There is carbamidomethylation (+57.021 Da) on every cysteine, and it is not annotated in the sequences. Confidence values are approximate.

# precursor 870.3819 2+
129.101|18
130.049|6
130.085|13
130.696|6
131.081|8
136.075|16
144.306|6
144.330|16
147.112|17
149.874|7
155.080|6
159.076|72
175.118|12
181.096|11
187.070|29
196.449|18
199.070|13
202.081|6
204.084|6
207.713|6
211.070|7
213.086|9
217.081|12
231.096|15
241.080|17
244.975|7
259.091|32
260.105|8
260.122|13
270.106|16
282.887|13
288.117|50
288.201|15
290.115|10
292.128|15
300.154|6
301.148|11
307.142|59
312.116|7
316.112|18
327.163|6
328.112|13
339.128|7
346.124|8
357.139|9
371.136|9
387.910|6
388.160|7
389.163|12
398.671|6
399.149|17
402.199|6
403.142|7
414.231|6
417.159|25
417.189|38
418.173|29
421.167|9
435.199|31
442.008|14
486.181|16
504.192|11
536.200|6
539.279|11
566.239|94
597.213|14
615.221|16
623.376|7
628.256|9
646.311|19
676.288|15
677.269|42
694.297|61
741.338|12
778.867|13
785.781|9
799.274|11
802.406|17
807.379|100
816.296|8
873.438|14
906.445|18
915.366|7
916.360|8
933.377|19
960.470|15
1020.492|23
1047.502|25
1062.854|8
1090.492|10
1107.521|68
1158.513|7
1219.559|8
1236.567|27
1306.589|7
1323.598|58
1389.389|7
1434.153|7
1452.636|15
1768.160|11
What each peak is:
y1 +K 147.112
y2 +C 307.142
y3 +Q 435.199
y4 +M 566.239
y5 +Q 694.297
y6 +L 807.379
y7 +V 906.445
y8 +N 1020.492
y9 +S 1107.521
y10 +E 1236.567
y11 +S 1323.598
y12 +E 1452.636
b2 +TG 159.076
b3 +E 288.117
b4 +E 417.159
b5 +S 504.192
b9 933.377
y1-H2O 129.101
y1-NH3 130.085
y2-NH3 290.115
y3-H2O 417.189
y3-NH3 418.173
y5-NH3 677.269
y9-NH3 1090.492
b3-H2O 270.106
b4-H2O 399.149
b5-H2O 486.181
b6-H2O 615.221
b8-H2O 816.296
b9-H2O 915.366
a2 131.081
a3 260.122
a4 389.163
GE internal 187.070
ES-H2O internal 199.070
SN internal 202.081
ES internal 217.081
EE-CO internal 231.096
EE-H2O internal 241.080
EE internal 259.091
QM internal 260.105
SNV internal 301.148
GEE internal 316.112
EES-H2O internal 328.112
EES internal 346.124
QMQ internal 388.160
GEES internal 403.142
SNVL internal 414.231
Top hit: TGEESESNVLQMQCK
Confidence in the match: very strong, 99%
Close rivals: n/a
PTMs: only the fixed ones; Monoisotopic mass: 1738.7502 Da; Error: -0.5 ppm; Matched intensity: 70%; Protein's organism: Sparus aurata; Precursor neutral mass: 1738.749 Da; Order not fixed by the main ion series: T1-G2

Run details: The sample is from Sparus aurata. Sample conditions: material: skin mucus; treatment: repeated net-handling. The peptides come from proteins digested with trypsin. Instrument used: Q Exactive.